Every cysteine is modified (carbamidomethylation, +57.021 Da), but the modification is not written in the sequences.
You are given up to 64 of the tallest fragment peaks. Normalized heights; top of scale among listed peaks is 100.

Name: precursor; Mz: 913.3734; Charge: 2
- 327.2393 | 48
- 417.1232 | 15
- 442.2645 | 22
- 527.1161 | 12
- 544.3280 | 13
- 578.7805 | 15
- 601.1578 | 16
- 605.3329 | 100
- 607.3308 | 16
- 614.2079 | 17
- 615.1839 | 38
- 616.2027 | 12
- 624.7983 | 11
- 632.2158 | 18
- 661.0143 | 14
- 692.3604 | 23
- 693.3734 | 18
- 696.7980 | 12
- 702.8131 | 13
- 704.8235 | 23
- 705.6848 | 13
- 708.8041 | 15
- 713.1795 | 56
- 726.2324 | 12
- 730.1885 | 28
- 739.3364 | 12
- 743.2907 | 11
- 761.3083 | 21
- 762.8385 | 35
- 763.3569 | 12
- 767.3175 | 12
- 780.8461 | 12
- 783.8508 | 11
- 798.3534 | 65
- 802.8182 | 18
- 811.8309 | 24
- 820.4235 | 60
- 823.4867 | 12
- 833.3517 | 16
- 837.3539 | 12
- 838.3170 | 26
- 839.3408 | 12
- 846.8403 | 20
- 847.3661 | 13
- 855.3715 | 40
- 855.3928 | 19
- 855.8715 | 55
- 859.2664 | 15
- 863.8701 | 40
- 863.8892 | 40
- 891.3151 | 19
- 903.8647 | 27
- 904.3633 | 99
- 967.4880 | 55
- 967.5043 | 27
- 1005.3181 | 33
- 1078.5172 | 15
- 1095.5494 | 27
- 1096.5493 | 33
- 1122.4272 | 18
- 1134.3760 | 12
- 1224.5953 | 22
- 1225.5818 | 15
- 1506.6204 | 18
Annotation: 1134.3760 y9 | 327.2393 b3 | 442.2645 b4 | 605.3329 b5 | 692.3604 b6 | 820.4235 b7 | 967.4880 b8 | 1095.5494 b9 | 1224.5953 b10 | 1506.6204 b12 | 846.8403 b14²⁺ | 417.1232 y4-H2O | 713.1795 y6-H2O | 1078.5172 b9-NH3 | 704.8235 b12-H3PO4²⁺ | 802.8182 b13-NH3²⁺ | 904.3633 parent-H2O²⁺ | 1096.5493 b9 isotope
Peptide matches: {"KVVDYSQFQES[+79.9663]DDAD": "90%"}
Modified residues: phosphorylation on S11
Elemental formula: C74H109N18O34P
Calculated mass: 1824.7091 Da
Error: +12.7 ppm
Share of listed intensity explained: 41%
Bond coverage: 10 of 14
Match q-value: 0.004
Protein: Nuclear ubiquitous casein and cyclin-dependent kinase substrate 1 (NUCKS1, Q9H1E3)
Residues: 9-23
Protein's organism: Homo sapiens
Termini: one end was not made by the enzyme

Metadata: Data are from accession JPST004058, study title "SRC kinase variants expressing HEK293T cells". The specimen is from Homo sapiens. Sample details: strain: HEK293T; material: cell lysate; extract: TiO2 phosphopeptide enrichment. Proteins were proteolysed with trypsin.